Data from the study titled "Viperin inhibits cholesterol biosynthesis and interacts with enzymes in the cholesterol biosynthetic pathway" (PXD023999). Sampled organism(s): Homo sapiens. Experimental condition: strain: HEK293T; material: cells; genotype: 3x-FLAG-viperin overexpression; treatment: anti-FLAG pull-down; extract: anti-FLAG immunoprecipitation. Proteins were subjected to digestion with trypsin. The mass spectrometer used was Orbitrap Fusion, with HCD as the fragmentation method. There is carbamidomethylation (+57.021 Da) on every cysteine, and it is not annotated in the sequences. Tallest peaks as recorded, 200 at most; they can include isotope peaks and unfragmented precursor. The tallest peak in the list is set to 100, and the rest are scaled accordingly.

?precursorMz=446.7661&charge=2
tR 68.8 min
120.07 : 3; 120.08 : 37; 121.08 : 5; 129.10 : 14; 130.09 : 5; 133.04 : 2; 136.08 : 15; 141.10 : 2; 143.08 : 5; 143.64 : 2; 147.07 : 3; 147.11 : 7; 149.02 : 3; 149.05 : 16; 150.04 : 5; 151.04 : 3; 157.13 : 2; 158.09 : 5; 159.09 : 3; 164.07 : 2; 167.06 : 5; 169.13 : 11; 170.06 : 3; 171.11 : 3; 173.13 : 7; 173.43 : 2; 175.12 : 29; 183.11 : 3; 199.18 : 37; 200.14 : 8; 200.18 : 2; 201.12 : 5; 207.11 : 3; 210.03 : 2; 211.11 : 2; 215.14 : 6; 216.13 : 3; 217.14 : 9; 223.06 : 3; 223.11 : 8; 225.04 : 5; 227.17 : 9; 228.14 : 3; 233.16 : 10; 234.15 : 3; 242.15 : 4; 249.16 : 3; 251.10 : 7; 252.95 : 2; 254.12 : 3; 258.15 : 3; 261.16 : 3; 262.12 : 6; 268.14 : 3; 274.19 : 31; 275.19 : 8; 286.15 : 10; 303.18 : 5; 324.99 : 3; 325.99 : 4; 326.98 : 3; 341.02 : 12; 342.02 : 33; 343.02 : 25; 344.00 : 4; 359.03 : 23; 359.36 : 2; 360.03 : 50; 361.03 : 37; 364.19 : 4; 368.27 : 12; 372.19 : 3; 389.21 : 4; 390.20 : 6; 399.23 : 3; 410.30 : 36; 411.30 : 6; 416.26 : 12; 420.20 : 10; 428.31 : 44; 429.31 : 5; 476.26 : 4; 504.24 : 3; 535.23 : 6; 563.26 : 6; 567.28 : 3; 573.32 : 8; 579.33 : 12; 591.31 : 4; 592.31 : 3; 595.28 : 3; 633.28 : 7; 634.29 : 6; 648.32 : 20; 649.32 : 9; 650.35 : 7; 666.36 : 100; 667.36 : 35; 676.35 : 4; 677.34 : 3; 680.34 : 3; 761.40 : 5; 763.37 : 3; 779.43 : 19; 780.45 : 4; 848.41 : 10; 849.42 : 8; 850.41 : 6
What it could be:
- LLSYIQR: 0.99
Modifications: none; Chemical formula: C41H69N11O11; Theoretical neutral mass: 891.5178 Da; Precursor mass error: -0.2 ppm; Cleavages seen: 6 of 6; Organism: Homo sapiens
Fragment ions:
175.12 y(1)
303.18 y(2)
416.26 y(3)
579.33 y(4)
666.36 y(5)
779.43 y(6)
227.17 b(2)
158.09 y(1)-NH3
286.15 y(2)-NH3
399.23 y(3)-NH3
199.18 a(2)
364.19 int LSY
136.08 Y immonium
200.18 a(2) isotope
667.36 y(5) isotope